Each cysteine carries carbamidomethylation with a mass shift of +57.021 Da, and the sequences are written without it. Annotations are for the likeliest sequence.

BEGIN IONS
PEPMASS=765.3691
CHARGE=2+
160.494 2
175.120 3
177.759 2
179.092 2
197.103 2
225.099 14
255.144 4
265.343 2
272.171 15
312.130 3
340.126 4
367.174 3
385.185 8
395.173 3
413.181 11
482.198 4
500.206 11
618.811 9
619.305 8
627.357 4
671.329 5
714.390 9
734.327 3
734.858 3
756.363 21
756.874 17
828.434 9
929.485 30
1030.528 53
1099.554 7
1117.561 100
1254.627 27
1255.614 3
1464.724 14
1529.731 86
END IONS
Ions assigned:
y1 +R: 175.120
y2 +P: 272.171
y5 +QNL: 627.357
y6 +S: 714.390
y7 +N: 828.434
y8 +T: 929.485
y9 +T: 1030.528
y10 +S: 1117.561
y11 +H: 1254.627
y12²⁺ +S: 671.329
b4: 413.181
b5 +S: 500.206
y2-NH3: 255.144
y10-H2O: 1099.554
y11-H2O²⁺: 618.811
y11-NH3²⁺: 619.305
b4-H2O: 395.173
b5-H2O: 482.198
a4: 385.185
prec-H2O²⁺: 756.363
prec: 1529.731
internal-SH-CO: 197.103
internal-SH: 225.099
internal-SSH: 312.130
What it could be:
* TSSHSTTNSQNLPR (near certain)
Modified residues: none; Theoretical neutral mass: 1528.7230 Da; Backbone bonds with an ion: 10 of 13; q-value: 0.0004; Protein: Carnitine O-acetyltransferase (LOC113501564, A0A7E5WDR2); Neutral mass: 1528.724 Da; Termini: one end was not made by the enzyme; Order taken from the database: T1-S2, Q10-L12

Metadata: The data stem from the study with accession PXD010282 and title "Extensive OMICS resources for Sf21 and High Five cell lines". The study's record names Spodoptera frugiperda and Trichoplusia ni. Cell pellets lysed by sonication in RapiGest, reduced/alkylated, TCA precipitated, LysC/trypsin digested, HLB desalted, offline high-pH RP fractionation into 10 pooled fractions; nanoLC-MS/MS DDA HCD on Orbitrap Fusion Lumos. Conditions of this sample: strain: High Five; material: cells; extract: tryptic peptides, high pH reversed-phase prefractionated; method: MaxQuant Andromeda peak list, HCD FTMS. Digestion enzyme: trypsin. Peaks come from MaxQuant's processed lists, in which most multiply charged fragments are given as 1+.